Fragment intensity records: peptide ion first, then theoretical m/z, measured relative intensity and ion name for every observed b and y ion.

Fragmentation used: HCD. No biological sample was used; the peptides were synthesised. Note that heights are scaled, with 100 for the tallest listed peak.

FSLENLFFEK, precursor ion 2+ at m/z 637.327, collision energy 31
```
147.113 / 29 "y1+"
235.108 / 84 "b2+"
276.155 / 21 "y2+"
348.192 / 7 "b3+"
423.224 / 56 "y3+"
477.234 / 6 "b4+"
520.277 / 9 "y8++"
570.292 / 57 "y4+"
683.376 / 24 "y5+"
704.361 / 7 "b6+"
797.419 / 74 "y6+"
926.462 / 100 "y7+"
1039.546 / 88 "y8+"
1126.578 / 62 "y9+"
```

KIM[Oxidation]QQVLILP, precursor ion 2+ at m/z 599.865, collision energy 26
```
116.071 / 92 "y1+"
229.155 / 57 "y2+"
242.186 / 2 "b2+"
323.173 / 2 "b5++"
342.239 / 1 "y3+"
372.707 / 24 "b6++"
389.222 / 2 "b3+"
429.249 / 57 "b7++"
485.791 / 35 "b8++"
517.280 / 1 "b4+"
542.333 / 7 "b9++"
645.339 / 4 "b5+"
744.407 / 26 "b6+"
857.491 / 63 "b7+"
970.575 / 100 "b8+"
1083.659 / 51 "b9+"
```

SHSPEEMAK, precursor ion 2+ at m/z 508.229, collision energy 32
```
147.113 / 18 "y1+"
225.098 / 100 "b2+"
312.130 / 16 "b3+"
349.190 / 14 "y3+"
464.713 / 13 "y8++"
704.328 / 48 "y6+"
791.360 / 69 "y7+"
```

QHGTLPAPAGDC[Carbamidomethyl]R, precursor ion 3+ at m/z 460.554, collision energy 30
```
175.119 / 6 "y1+"
266.125 / 5 "b2+"
317.669 / 21 "b6++"
323.146 / 2 "b3+"
335.150 / 68 "y2+"
338.148 / 100 "y6++"
401.714 / 2 "b8++"
424.194 / 7 "b4+"
507.198 / 45 "y4+"
537.278 / 56 "b5+"
578.235 / 66 "y5+"
675.288 / 100 "y6+"
705.368 / 27 "b7+"
746.325 / 10 "y7+"
```

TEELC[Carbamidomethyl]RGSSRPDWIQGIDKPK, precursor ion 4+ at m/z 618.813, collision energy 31
```
147.113 / 5 "y1+"
231.098 / 28 "b2+"
244.166 / 15 "y2+"
300.689 / 2 "y5++"
329.200 / 5 "y6++"
360.140 / 5 "b3+"
372.261 / 7 "y3+"
393.229 / 5 "y7++"
449.771 / 2 "y8++"
463.546 / 5 "b12+++"
487.287 / 11 "y4+"
525.572 / 6 "b13+++"
563.267 / 2 "b14+++"
600.372 / 3 "y5+"
657.393 / 43 "y6+"
667.343 / 6 "y17+++"
694.815 / 26 "b12++"
705.037 / 14 "y18+++"
748.051 / 100 "y19+++"
787.854 / 58 "b13++"
789.356 / 5 "b6+"
791.066 / 28 "y20+++"
842.444 / 3 "y15++"
844.396 / 41 "b14++"
908.426 / 6 "b15++"
936.937 / 11 "b16++"
1084.615 / 3 "y9+"
```